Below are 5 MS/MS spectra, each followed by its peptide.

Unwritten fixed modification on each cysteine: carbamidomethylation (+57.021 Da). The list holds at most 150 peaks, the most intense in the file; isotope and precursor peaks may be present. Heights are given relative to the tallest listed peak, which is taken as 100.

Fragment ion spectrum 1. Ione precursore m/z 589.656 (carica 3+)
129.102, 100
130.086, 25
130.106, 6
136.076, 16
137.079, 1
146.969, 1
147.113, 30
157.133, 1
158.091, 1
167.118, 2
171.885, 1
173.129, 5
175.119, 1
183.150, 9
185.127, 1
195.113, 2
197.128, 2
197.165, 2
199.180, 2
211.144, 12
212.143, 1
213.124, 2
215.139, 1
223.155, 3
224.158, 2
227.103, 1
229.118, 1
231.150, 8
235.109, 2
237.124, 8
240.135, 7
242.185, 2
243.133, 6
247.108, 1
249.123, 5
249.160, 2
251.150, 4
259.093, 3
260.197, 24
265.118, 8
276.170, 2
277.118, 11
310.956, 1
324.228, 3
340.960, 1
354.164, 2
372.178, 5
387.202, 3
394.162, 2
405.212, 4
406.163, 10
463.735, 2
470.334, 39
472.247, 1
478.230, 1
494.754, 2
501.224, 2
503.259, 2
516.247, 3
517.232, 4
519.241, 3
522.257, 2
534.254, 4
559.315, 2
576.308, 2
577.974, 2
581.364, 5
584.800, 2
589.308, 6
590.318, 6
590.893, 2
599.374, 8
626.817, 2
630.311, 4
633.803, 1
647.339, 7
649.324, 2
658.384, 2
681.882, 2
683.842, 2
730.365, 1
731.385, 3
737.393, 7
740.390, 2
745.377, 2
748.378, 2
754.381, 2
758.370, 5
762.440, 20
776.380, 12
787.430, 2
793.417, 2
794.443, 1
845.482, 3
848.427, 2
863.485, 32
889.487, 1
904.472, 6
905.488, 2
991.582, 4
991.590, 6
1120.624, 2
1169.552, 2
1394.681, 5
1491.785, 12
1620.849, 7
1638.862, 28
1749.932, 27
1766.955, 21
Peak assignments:
147.113: y1 +K
260.197: y2 +L
470.334: y4 +PL
599.374: y5 +E
762.440: y6 +Y
863.485: y7 +T
991.582: y8 +K
1120.624: y9 +E
681.882: y11++ +EL
1491.785: y12 +E
1638.862: y13 +F
276.170: b2 +KF
405.212: b3 +E
534.254: b4 +E
647.339: b5 +L
776.380: b6 +E
904.472: b7 +K
503.259: b8++ +T
584.800: b9++ +Y
649.324: b10++ +E
1394.681: b11 +P
754.381: b12++ +L
1620.849: b13 +L
129.102: y1-H2O
130.086: y1-NH3
242.185: y2-H2O
581.364: y5-H2O
845.482: y7-H2O
737.393: y12-H2O++
387.202: b3-H2O
516.247: b4-H2O
517.232: b4-NH3
630.311: b5-NH3
758.370: b6-H2O
494.754: b8-NH3++
745.377: b12-H2O++
1766.955: prec
183.150: internal-PL-CO
211.144: internal-PL
215.139: internal-EL-CO
227.103: internal-EP
237.124: internal-TY-CO
243.133: internal-EL
247.108: internal-TY-H2O
249.123: internal-FE-CO
259.093: internal-EE
265.118: internal-TY
277.118: internal-FE
324.228: internal-PLL
354.164: internal-EEL-H2O
372.178: internal-EEL
394.162: internal-TYE
406.163: internal-FEE
519.241: internal-FEEL
522.257: internal-EKTY
136.076: Y immonium
130.106: y1-H2O iso1
137.079: Y immonium iso1
Top candidate: KFEELEKTYEPLLK
Assignment confidence: high, 99%
Chemical formula: C83H131N17O25
Monoisotopic mass: 1765.9502 Da
Share of listed intensity explained: 80%
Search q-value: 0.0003
Protein: Histidine kinase/HSP90-like ATPase domain-containing protein (NEMVEDRAFT_v1g181671, A7RT97)

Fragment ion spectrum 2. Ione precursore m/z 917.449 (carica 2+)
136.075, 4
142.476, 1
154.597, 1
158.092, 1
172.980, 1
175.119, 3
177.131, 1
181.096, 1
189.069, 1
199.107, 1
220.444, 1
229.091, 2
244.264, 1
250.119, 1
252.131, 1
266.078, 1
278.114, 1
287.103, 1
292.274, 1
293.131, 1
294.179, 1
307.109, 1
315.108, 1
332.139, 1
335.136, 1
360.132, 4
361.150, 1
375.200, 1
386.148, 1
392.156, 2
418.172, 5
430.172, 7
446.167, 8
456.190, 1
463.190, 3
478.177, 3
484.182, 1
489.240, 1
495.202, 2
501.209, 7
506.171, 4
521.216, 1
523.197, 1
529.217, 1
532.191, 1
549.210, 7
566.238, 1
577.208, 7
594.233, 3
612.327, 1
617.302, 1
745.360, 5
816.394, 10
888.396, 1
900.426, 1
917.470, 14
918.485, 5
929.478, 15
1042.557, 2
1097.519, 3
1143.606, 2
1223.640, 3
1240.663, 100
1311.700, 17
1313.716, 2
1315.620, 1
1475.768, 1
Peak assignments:
175.119: y1 +R
375.200: y3 +AE
489.240: y4 +N
617.302: y5 +Q
745.360: y6 +Q
816.394: y7 +A
929.478: y8 +L
1042.557: y9 +I
1143.606: y10 +T
1240.663: y11 +P
1311.700: y12 +A
189.069: b2 +MG
360.132: b4 +GN
523.197: b5 +Y
594.233: b6 +A
158.092: y1-NH3
1223.640: y11-NH3
612.327: y11-NH3++
506.171: b5-NH3
577.208: b6-NH3
888.396: b9-NH3
332.139: a4
495.202: a5
566.238: a6
181.096: internal-PT-H2O
199.107: internal-PT
229.091: internal-GGN
250.119: internal-NY-CO
278.114: internal-NY
335.136: internal-GNY
392.156: internal-GGNY
136.075: Y immonium
Top candidate: MGGNYAPTILAQQNAER
Assignment confidence: high, 99%
Chemical formula: C77H124N24O26S
Monoisotopic mass: 1832.8839 Da
Share of listed intensity explained: 70%
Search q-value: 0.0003
Protein: Branched-chain-amino-acid aminotransferase (v1g246094, A7SLW1)

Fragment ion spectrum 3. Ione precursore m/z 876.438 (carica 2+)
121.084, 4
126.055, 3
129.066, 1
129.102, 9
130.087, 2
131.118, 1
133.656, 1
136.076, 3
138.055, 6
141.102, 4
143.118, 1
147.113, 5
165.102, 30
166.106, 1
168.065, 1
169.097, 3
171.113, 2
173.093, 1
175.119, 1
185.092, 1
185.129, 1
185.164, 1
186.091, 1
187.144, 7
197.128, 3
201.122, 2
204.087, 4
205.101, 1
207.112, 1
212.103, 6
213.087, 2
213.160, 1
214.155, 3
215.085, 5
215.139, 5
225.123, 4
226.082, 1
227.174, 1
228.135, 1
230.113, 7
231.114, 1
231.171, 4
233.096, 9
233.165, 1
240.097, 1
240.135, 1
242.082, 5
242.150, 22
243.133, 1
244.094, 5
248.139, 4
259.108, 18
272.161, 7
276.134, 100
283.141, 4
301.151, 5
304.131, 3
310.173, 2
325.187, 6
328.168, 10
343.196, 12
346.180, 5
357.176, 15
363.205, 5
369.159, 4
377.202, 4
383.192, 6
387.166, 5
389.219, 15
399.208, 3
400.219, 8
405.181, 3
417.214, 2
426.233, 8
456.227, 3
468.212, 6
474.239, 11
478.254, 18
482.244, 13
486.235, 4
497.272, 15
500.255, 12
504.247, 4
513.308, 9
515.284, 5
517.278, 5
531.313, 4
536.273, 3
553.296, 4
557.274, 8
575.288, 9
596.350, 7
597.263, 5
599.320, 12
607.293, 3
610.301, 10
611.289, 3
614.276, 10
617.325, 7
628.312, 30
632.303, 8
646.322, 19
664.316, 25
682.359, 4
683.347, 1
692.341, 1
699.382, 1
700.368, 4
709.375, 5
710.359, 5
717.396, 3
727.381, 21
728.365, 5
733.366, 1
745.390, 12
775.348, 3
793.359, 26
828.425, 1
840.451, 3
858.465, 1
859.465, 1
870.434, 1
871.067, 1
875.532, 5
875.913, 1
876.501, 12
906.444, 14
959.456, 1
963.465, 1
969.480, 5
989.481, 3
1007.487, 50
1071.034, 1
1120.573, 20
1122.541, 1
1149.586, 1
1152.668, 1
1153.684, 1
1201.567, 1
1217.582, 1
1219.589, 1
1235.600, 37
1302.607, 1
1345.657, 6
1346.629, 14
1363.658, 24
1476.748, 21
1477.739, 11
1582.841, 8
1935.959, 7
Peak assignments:
147.113: y1 +K
377.202: y3 +TE
478.254: y4 +T
607.293: y5 +E
664.316: y6 +G
793.359: y7 +E
906.444: y8 +I
1007.487: y9 +T
504.247: y9++
1120.573: y10 +I
1235.600: y11 +D
1363.658: y12 +Q
276.134: b2 +FQ
389.219: b3 +I
517.278: b4 +Q
632.303: b5 +D
745.390: b6 +I
129.102: y1-H2O
130.087: y1-NH3
775.348: y7-H2O
989.481: y9-H2O
1217.582: y11-H2O
1345.657: y12-H2O
1346.629: y12-NH3
259.108: b2-NH3
500.255: b4-NH3
727.381: b6-H2O
728.365: b6-NH3
828.425: b7-H2O
248.139: a2
717.396: a6
187.144: internal-IT-CO
197.128: internal-IT-H2O
214.155: internal-QI-CO
215.139: internal-IT
225.123: internal-IE-H2O
242.150: internal-QI
243.133: internal-IE
244.094: internal-QD
357.176: internal-IQD
Top candidate: FQIQDITIEGETTEK
Assignment confidence: high, 99%
Chemical formula: C76H122N18O29
Monoisotopic mass: 1750.8625 Da
Share of listed intensity explained: 51%
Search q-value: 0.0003
Protein: Spectrin beta chain (NEMVEDRAFT_v1g165235, A7S1C0)

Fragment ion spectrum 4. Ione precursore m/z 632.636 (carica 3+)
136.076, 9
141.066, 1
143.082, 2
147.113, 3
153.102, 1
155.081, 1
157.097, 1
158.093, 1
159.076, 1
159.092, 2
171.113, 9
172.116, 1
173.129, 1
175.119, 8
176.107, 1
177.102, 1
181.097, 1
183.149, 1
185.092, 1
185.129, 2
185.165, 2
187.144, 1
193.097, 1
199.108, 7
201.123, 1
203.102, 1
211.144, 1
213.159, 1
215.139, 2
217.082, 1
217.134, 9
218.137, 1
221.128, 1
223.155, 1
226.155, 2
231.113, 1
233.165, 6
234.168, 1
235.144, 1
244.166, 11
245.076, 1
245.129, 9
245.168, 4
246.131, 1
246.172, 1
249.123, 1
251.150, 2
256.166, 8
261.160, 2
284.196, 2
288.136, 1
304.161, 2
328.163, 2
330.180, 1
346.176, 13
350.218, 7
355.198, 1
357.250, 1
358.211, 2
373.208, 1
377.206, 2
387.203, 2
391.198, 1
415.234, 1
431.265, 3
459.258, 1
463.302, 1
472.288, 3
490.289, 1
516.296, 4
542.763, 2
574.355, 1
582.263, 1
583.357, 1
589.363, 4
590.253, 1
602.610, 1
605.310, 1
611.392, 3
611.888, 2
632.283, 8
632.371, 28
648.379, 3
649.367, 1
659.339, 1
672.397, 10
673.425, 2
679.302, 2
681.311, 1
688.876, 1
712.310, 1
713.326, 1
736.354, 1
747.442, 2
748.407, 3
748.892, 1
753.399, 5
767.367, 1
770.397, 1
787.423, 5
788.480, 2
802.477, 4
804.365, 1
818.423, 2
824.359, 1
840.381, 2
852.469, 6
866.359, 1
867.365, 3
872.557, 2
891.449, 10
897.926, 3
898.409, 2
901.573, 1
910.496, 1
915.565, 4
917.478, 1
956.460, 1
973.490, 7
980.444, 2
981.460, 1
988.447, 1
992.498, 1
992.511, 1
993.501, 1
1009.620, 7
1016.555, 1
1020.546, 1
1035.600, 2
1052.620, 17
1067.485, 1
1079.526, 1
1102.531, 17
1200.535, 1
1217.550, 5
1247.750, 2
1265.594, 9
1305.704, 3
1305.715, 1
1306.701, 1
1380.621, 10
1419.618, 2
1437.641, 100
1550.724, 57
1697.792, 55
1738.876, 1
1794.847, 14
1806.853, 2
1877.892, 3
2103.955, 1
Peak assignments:
175.119: y1 +R
516.296: y4 +PML
672.397: y5 +R
787.423: y6 +D
973.490: y8 +GE
1102.531: y9 +E
1217.550: y10 +D
1437.641: y12 +GY
1550.724: y13 +I
1697.792: y14 +F
1794.847: y15 +P
897.926: y15++
199.108: b2 +TP
346.176: b3 +F
459.258: b4 +I
980.444: b9
158.093: y1-NH3
770.397: y6-NH3
956.460: y8-NH3
542.763: y9-H2O++
1200.535: y10-NH3
181.097: b2-H2O
328.163: b3-H2O
171.113: a2
431.265: a4
217.082: internal-DE-CO
217.134: internal-PF-CO
233.165: internal-FI-CO
245.076: internal-DE
245.129: internal-PF
261.160: internal-FI
358.211: internal-PFI
415.234: internal-PFIG
136.076: Y immonium
172.116: a2 iso1
218.137: internal-PF-CO iso1
234.168: internal-FI-CO iso1
246.131: internal-PF iso1
Top candidate: TPFIGYDEGEDRPMLR
Assignment confidence: high, 99%
Chemical formula: C83H126N22O27S
Monoisotopic mass: 1894.8883 Da
Share of listed intensity explained: 58%
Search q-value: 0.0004
Protein: trimethyllysine dioxygenase (NEMVEDRAFT_v1g208460, A7S8L4)

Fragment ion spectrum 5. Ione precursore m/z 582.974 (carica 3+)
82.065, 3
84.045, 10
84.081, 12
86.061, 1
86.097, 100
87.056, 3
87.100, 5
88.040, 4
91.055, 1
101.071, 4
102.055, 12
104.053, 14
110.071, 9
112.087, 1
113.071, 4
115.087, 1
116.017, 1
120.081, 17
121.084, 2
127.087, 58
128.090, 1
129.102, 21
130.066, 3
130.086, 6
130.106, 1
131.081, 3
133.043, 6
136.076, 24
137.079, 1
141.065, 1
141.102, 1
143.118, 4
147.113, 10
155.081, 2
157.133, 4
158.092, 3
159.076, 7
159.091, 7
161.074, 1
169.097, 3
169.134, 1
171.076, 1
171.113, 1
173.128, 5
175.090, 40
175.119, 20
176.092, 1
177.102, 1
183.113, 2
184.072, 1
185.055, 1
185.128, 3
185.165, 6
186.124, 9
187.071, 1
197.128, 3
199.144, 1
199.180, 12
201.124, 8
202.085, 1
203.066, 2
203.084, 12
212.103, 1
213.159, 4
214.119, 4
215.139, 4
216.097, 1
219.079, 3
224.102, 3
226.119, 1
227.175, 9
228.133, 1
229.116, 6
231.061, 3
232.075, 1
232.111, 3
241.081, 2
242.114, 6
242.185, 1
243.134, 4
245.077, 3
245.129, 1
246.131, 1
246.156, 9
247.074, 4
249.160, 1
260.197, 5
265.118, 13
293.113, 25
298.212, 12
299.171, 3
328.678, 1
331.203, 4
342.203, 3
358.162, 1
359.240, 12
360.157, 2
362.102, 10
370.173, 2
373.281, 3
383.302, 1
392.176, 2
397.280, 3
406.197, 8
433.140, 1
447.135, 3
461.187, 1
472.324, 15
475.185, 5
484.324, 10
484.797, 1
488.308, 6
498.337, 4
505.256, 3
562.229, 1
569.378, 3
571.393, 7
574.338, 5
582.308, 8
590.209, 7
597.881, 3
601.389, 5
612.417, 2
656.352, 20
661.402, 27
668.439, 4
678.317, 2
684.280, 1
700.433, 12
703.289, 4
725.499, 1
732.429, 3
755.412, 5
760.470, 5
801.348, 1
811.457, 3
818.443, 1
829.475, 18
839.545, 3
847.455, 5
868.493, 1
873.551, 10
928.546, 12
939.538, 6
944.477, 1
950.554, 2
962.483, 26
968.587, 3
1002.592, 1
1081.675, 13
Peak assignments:
175.119: y1 +R
246.156: y2 +A
359.240: y3 +L
472.324: y4 +L
571.393: y5 +V
700.433: y6 +E
829.475: y7 +E
928.546: y8 +V
159.076: b2 +GT
158.092: y1-NH3
141.065: b2-H2O
242.114: b3-H2O
801.348: b8-H2O
131.081: a2
298.212: internal-LLA
342.203: internal-EVL
358.162: internal-VEE
397.280: internal-VLLA
84.045: E-H2O immonium
86.097: L/I immonium
87.056: N immonium
102.055: E immonium
112.087: R-NH3 immonium
133.043: C(cam) immonium
87.100: L/I immonium iso1
Top candidate: GTTVSNCVVEEVLLAR
Assignment confidence: high, 99%
Chemical formula: C73H127N21O26S
Monoisotopic mass: 1745.8982 Da
Share of listed intensity explained: 29%
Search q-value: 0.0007
Protein: Gelsolin-like domain-containing protein (NEMVEDRAFT_v1g158484, A7RGV0)

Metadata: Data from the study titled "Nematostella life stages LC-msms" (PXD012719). Organism(s): Nematostella vectensis. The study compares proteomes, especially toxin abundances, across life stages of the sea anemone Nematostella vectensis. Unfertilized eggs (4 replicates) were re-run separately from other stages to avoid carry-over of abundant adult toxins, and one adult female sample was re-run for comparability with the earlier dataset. Digestion protease: trypsin. Acquired on Q Exactive. These are deconvoluted peaks, so an ion of higher charge, the precursor included, can appear at its 1+ m/z.